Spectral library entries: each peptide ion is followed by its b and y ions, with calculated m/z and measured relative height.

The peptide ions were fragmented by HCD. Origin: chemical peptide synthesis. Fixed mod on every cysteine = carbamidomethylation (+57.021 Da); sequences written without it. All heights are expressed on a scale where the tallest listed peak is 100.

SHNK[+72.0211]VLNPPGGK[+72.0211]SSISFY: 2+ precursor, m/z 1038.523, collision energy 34
182.081	7	y1
225.098	25	b2
329.150	15	y2
339.141	19	b3
416.182	2	y3
539.257	64	b4
638.326	65	b5
687.362	3	b12++
751.410	52	b6
865.453	100	b7
962.505	9	b8
1114.542	12	y10
1173.601	5	b11
1211.594	72	y11

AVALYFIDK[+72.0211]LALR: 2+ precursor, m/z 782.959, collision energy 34
171.113	56	b2
175.119	22	y1
242.150	94	b3
288.203	12	y2
355.234	15	b4
359.240	15	y3
472.324	10	y4
518.297	4	b5
665.366	1	b6
672.440	42	y5
787.467	41	y6
900.551	54	y7
1047.620	100	y8
1210.683	90	y9
1323.767	18	y10
1394.804	20	y11

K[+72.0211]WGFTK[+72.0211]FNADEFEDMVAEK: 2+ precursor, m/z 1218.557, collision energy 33
147.113	26	y1
276.155	19	y2
347.193	66	y3
387.203	97	b2
444.224	100	b3
446.261	43	y4
577.301	47	y5
591.293	15	b4
692.328	50	y6
692.340	50	b5
821.371	26	y7
892.456	14	b6
968.439	25	y8
1097.482	27	y9
1212.509	31	y10
1283.546	32	y11
1397.589	49	y12
1544.657	51	y13
1744.773	15	y14
1744.785	15	b13
1845.821	13	y15

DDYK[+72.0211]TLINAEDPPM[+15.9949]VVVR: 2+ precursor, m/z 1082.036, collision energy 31
175.119	14	y1
231.061	1	b2
274.187	7	y2
373.256	9	y3
394.124	5	b3
472.324	3	y4
529.271	1	y9++
594.241	19	b4
695.288	14	b5
716.412	4	y6
808.372	9	b6
813.465	100	y7
895.911	1	b15++
921.456	6	b7
928.492	11	y8
1035.499	1	b8
1057.535	11	y9
1106.536	9	b9
1128.572	10	y10
1242.615	16	y11
1350.606	1	b11
1355.699	13	y12
1468.783	4	y13
1569.830	5	y14
1769.947	1	y15

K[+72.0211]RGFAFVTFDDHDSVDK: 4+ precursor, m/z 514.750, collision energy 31
147.113	100	y1
262.140	19	y2
316.679	5	b5++
361.208	4	y3
390.214	17	b6++
393.504	3	y10+++
408.180	12	y7++
414.246	12	b3
465.694	2	y8++
490.272	15	b8++
539.228	27	y9++
561.314	39	b4
589.752	46	y10++
619.292	3	y16+++
621.319	6	b10++
632.351	60	b5
639.286	25	y11++
700.326	15	y6
779.420	46	b6
815.353	3	y7
850.384	1	y15++
878.488	8	b7
930.380	19	y8
979.536	2	b8
1077.448	4	y9
1178.496	2	y10

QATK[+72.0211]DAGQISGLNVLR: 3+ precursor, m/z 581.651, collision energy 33
175.119	14	y1
200.103	3	b2
288.203	9	y2
307.703	3	y5++
387.271	6	y3
501.314	28	y4
614.398	13	y5
616.294	4	b5
671.420	100	y6

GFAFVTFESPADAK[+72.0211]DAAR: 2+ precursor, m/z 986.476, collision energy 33
175.119	12	y1
205.097	33	b2
246.156	4	y2
276.134	67	b3
317.193	33	y3
423.203	17	b4
432.220	8	y4
493.749	4	y9++
522.271	4	b5
537.265	1	y10++
623.319	5	b6
632.336	5	y5
703.373	55	y6
770.387	1	b7
818.400	8	y7
889.437	5	y8
899.420	1	b17++
899.430	1	b8
986.490	100	y9
1073.522	89	y10
1202.565	54	y11
1349.633	54	y12
1450.681	98	y13
1549.749	23	y14
1696.818	2	y15